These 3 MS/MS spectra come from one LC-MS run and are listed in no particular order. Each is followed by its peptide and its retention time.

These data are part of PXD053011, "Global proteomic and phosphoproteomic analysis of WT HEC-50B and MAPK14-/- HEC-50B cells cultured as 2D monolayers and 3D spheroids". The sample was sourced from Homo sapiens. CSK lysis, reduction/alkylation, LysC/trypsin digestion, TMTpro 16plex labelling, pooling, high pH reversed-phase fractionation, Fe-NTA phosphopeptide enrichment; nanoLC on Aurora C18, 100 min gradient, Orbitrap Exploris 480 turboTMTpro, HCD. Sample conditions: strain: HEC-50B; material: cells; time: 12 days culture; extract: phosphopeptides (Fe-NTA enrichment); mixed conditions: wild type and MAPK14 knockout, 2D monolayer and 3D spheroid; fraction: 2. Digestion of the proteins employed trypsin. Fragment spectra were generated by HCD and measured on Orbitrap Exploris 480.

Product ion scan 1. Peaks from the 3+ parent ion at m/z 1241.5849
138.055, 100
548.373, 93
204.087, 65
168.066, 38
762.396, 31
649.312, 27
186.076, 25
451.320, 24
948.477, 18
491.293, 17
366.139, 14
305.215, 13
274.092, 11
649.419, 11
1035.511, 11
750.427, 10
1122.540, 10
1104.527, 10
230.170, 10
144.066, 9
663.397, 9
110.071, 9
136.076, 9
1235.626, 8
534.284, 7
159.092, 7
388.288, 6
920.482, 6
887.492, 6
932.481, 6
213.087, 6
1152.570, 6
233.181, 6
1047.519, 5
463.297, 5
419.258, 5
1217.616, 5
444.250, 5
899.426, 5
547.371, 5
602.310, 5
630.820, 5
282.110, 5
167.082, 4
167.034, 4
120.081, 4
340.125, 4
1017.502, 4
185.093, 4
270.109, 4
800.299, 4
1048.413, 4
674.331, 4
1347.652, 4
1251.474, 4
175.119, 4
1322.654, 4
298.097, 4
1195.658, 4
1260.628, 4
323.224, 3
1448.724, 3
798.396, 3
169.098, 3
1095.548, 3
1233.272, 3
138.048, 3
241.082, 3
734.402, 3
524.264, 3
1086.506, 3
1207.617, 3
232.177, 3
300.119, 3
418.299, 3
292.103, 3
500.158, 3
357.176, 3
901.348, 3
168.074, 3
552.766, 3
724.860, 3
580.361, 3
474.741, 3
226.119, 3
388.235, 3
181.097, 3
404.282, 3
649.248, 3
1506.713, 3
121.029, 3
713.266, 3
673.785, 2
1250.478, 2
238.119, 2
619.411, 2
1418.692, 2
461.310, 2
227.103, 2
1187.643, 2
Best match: (+304.21)-NDDLWSSLSNSC(+57.02)LESDFTSGGVC(+57.02)HSDPK(+304.21)
Confidence: almost certain, 99%
Peak annotations:
imm(H) 110.07
imm(F) 120.08
imm(W) 159.09
internal DP-28 185.09
internal DP 213.09
internal SDP-18 282.11
internal C(+57.02)H 298.10
internal SDP 300.12
tag ion 305.22
internal HSD 340.13
b1 419.26
y5^2 444.25
y1 451.32
internal C(+57.02)HSD 500.16
y6^2 524.26
b2 534.28
y2 548.37
y8^2 602.31
y9^2 630.82
b3 649.31
y3 663.40
y10^2 674.33
y11^2 724.86
a4 734.40
y4 750.43
b4 762.40
y12^2 798.40
y5 887.49
y14^2 899.43
a5 920.48
b5 948.48
b6-18 1017.50
b6 1035.51
y6 1047.52
b7-18 1104.53
b7 1122.54
b8-18 1217.62
b8 1235.63
y9 1260.63
b9 1322.65
y10 1347.65
b10-18 1418.69
y11 1448.72
b11-17 1506.71
tR = 74.4 min

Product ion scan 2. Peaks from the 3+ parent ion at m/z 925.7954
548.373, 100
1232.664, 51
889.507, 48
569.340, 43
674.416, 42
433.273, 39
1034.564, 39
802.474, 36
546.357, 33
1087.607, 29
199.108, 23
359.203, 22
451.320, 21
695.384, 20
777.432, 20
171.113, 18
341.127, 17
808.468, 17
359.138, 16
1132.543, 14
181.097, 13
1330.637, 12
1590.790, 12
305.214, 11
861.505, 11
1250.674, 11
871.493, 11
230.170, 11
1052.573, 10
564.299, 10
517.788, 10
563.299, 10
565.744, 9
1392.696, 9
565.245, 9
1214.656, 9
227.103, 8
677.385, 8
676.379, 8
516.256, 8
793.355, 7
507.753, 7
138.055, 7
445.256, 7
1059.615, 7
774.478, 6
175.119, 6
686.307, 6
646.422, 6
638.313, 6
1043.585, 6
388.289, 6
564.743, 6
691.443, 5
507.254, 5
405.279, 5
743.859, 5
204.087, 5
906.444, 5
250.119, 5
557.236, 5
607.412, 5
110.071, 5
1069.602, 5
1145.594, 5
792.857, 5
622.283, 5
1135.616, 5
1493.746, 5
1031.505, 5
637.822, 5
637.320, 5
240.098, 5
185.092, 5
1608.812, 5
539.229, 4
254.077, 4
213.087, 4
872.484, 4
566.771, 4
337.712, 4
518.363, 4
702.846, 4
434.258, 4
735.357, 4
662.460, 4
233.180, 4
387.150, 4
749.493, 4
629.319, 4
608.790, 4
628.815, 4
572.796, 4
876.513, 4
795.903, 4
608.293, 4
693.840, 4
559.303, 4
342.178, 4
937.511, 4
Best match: (+304.21)-QLQQSPTPTC(+57.02)PTPELGS(+79.97)PLPSR
Confidence: almost certain, 99%
Peak annotations:
internal LG 171.11
y1 175.12
internal PT-18 181.10
internal SP 185.09
internal PT 199.11
internal PE 227.10
tag ion 305.21
internal PTC(+57.02)-18 341.13
y3-17 342.18
internal PTC(+57.02) 359.14
y3 359.20
a1 405.28
b1 433.27
y10-98^2 517.79
a2 518.36
b2 546.36
internal PTPTC(+57.02) 557.24
y10^2 566.77
y5 569.34
y11-18^2 608.29
y11-17^2 608.79
a3 646.42
b3 674.42
y7-98 695.38
a4 774.48
y7 793.36
y15-98^2 795.90
b4 802.47
y8-98 808.47
a5 861.51
b5-18 871.49
b5-17 872.48
b5 889.51
y8 906.44
y9-98 937.51
y10-98 1034.56
a7 1059.62
b7-18 1069.60
b7 1087.61
y10 1132.54
y11-98 1135.62
y12-98 1232.66
y12 1330.64
y13-98 1392.70
y14-98 1493.75
y15-98 1590.79
tR = 54.4 min

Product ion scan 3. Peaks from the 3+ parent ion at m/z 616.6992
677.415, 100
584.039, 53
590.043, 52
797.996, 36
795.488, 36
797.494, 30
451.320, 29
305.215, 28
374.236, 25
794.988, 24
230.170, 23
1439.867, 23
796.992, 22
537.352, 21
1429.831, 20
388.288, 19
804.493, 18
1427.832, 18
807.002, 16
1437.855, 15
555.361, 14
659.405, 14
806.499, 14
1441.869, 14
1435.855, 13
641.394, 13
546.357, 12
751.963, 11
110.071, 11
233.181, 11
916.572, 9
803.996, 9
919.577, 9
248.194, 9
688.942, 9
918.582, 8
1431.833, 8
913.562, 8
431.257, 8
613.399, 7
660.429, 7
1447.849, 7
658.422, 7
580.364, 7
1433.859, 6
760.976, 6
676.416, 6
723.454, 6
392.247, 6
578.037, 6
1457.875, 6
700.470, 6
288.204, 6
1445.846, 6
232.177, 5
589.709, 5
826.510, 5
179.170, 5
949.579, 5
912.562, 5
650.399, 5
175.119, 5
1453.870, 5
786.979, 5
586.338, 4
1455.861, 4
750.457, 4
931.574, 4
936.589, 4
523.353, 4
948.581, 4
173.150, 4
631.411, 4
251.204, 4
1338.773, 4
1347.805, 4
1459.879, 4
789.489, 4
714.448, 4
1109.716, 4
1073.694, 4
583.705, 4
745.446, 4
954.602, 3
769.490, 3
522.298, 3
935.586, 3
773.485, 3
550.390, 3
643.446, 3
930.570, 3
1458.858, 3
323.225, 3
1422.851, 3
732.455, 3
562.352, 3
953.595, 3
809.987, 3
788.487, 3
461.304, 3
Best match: (+304.21)-S(+79.97)GPIK(+304.21)PEK(+304.21)
Confidence: almost certain, 99%
Peak annotations:
tag ion 305.22
b2-98 431.26
y1 451.32
b5-98^2 537.35
y4-18^2 546.36
y4^2 555.36
y2-18 562.35
y2 580.36
precursor-98^3 584.04
b5^2 586.34
b4-98 641.39
internal PIK(+304.21) 643.45
b7-98^2 650.40
y3-18 659.41
y6^2 660.43
y3 677.42
y7^2 688.94
internal GPIK(+304.21) 700.47
b5-98 1073.69
y4 1109.72
tR = 42.6 min